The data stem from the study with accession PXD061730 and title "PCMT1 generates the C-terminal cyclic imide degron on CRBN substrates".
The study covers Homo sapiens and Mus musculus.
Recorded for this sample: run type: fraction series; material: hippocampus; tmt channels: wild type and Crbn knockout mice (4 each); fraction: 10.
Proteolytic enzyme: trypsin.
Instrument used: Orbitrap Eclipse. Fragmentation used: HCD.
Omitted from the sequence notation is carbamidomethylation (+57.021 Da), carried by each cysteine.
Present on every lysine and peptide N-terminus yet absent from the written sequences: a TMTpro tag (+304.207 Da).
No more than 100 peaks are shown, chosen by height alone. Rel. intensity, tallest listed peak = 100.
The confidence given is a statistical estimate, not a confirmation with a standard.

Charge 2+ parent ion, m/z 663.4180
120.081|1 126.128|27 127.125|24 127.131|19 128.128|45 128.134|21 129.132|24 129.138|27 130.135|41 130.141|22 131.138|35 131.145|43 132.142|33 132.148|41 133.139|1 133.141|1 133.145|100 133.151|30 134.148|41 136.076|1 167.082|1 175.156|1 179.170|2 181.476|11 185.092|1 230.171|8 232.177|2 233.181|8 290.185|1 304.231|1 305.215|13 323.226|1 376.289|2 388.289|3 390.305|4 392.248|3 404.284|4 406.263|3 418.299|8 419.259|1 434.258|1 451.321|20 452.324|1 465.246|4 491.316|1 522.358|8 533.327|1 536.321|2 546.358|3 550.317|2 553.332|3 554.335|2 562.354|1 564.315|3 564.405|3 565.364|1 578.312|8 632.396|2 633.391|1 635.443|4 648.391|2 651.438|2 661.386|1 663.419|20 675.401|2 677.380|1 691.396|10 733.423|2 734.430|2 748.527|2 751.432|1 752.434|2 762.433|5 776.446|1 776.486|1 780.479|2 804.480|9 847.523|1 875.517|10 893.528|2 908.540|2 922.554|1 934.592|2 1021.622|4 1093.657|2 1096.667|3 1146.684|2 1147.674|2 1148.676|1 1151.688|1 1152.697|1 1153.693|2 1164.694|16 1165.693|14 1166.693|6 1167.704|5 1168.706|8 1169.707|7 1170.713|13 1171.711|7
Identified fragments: 451.321 [y1], 522.358 [y2], 635.443 [y3], 748.527 [y4], 934.592 [y6], 392.248 [b1], 578.312 [b3], 691.396 [b4], 804.480 [b5], 875.517 [b6], 550.317 [a3], 776.486 [a5], 847.523 [a6], 663.419 [precursor++], 305.215 [tag ion], 126.128 [tag reporter], 127.125 [tag reporter], 127.131 [tag reporter], 128.128 [tag reporter], 128.134 [tag reporter], 129.132 [tag reporter], 129.138 [tag reporter], 130.135 [tag reporter], 130.141 [tag reporter], 131.138 [tag reporter], 131.145 [tag reporter], 132.142 [tag reporter], 132.148 [tag reporter], 133.139 [tag reporter], 133.141 [tag reporter], 133.145 [tag reporter], 133.151 [tag reporter], 134.148 [tag reporter], 452.324 [y1 isotope]
Suggested sequence: SGELLAK
Confidence: 0.75
Other candidates: VSLAEAK (prob. 0.15)
Precursor neutral mass: 1324.821 Da